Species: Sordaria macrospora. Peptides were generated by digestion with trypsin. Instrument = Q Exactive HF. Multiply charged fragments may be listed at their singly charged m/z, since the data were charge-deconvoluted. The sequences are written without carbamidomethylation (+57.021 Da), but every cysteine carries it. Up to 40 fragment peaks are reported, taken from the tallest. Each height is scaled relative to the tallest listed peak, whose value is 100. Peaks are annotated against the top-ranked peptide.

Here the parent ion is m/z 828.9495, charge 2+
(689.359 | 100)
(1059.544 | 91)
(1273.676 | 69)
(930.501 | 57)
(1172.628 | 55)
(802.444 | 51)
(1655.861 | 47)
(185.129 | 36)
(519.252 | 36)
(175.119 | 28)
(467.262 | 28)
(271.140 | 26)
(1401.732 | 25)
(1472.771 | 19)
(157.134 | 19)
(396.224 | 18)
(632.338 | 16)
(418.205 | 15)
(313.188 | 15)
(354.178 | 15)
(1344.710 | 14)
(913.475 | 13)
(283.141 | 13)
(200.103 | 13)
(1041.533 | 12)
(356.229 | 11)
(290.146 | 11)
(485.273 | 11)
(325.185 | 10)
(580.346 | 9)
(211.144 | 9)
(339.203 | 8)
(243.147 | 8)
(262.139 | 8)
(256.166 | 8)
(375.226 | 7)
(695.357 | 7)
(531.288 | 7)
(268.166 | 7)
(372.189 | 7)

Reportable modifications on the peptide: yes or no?
No modifications to list.

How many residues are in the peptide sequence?
A total of 16 residues.

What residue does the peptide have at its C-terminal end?
Residue: arginine (R).

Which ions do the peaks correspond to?
689.359 (y6), 1059.544 (y9), 1273.676 (y11), 930.501 (y8), 1172.628 (y10), 802.444 (y7), 185.129 (b2), 519.252 (y4), 175.119 (y1), 467.262 (b6-H2O), 271.140 (internal AAGA), 1401.732 (y13), 1472.771 (y14), 157.134 (a2), 632.338 (y5), 418.205 (y3), 313.188 (b4), 1344.710 (y12), 913.475 (y8-NH3), 200.103 (internal AAG), 1041.533 (y9-H2O), 290.146 (y2), 485.273 (b6), 580.346 (b7-H2O), 256.166 (b3)

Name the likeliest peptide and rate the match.
IAAGATLEQLGLTQDR
Est. probability: 99%

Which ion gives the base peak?
You are looking at y6 at m/z 689.359, which corresponds to the last 6 residues (GLTQDR), charge 1+.

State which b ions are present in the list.
b2, b3, b4 and b6.

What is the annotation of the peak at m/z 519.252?
The signal at m/z 519.252 is annotated y4: the last 4 residues (TQDR), charge 1+.

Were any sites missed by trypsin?
Zero.